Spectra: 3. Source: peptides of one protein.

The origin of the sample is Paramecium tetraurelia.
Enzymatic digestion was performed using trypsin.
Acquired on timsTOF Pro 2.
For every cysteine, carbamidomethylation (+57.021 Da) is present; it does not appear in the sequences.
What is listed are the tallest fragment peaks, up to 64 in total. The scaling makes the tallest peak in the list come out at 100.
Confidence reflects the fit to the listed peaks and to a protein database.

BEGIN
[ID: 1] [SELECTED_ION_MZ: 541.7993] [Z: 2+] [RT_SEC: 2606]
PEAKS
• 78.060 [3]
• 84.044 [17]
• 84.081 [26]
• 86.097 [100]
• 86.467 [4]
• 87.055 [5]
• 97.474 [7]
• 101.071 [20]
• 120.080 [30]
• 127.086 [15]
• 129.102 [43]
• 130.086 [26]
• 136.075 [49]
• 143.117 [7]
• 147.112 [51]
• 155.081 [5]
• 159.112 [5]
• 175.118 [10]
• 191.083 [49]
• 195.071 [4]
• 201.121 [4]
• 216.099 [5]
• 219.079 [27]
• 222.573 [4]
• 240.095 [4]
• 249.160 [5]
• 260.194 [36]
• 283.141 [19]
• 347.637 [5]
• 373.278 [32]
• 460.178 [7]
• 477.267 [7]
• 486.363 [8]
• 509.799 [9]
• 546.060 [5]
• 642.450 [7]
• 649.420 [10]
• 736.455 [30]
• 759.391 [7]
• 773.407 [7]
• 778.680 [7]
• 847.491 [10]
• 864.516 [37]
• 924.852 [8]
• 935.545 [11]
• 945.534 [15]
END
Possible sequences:
* M(ox)AQSYILLK - near certain
Assigned peaks:
84.04 → imm Q-NH3
84.08 → imm K-NH3
86.10 → imm L/I
101.07 → imm Q
129.10 → y1-H2O
130.09 → y1-NH3
136.08 → imm Y
147.11 → y1
155.08 → b2-CH4SO
191.08 → a2
219.08 → b2
260.19 → y2
283.14 → b3-CH4SO
373.28 → y3
477.27 → internal-SYIL
486.36 → y4
509.80 → precursor-CH4SO++
649.42 → y5
736.46 → y6
847.49 → y7-NH3
864.52 → y7
935.55 → y8

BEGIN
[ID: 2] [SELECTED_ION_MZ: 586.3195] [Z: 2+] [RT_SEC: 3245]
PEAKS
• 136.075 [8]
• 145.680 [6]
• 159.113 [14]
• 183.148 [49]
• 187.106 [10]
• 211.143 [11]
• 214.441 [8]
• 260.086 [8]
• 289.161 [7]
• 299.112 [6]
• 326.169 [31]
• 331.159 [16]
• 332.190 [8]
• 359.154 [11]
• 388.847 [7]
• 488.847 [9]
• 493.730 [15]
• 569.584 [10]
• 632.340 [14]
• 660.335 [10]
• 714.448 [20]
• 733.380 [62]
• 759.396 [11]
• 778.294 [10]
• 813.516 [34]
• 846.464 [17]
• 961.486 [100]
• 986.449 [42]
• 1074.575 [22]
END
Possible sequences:
* PLDLTTLENR - near certain
Assigned peaks:
183.15 → a2
211.14 → b2
289.16 → y2
326.17 → b3
632.34 → y5
733.38 → y6
846.46 → y7
961.49 → y8
1074.58 → y9

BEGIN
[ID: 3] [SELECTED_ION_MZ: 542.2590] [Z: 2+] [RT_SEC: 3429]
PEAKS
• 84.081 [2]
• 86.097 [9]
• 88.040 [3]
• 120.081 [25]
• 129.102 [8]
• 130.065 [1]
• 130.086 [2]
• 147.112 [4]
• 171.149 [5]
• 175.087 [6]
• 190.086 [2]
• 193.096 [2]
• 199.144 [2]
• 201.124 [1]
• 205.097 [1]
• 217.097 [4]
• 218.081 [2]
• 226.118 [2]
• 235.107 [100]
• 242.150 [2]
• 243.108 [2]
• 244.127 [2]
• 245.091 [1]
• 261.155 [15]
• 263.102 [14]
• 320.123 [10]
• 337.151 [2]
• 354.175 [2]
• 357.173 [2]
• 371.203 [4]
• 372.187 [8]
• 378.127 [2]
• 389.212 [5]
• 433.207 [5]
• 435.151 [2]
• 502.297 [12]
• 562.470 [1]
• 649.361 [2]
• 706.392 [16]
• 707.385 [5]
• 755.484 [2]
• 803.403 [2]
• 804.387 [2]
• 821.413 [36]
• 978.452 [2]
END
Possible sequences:
* DFN(deam)GFLQNK - near certain
Assigned peaks:
84.08 → imm K-NH3
86.10 → imm L/I
88.04 → a1
120.08 → imm F
129.10 → y1-H2O
130.09 → y1-NH3
147.11 → y1
205.10 → internal-GF
235.11 → a2
242.15 → internal-LQ
243.11 → internal-QN
244.13 → y2-NH3
245.09 → b2-H2O
261.16 → y2
263.10 → b2
320.12 → internal-FN(deam)G
371.20 → y3-H2O
372.19 → y3-NH3
378.13 → b3
389.21 → y3
433.21 → internal-N(deam)GFL
435.15 → b4
502.30 → y4
649.36 → y5
706.39 → y6
804.39 → y7-NH3
821.41 → y7

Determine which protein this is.
BDBT FKBP like N-terminal domain-containing protein (GSPATT00002579001, A0DQ62).

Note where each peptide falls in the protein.
DFNGFLQNK (79-87), PLDLTTLENR (161-170), MAQSYILLK (232-240).

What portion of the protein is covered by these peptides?
9% (28 of 318 residues).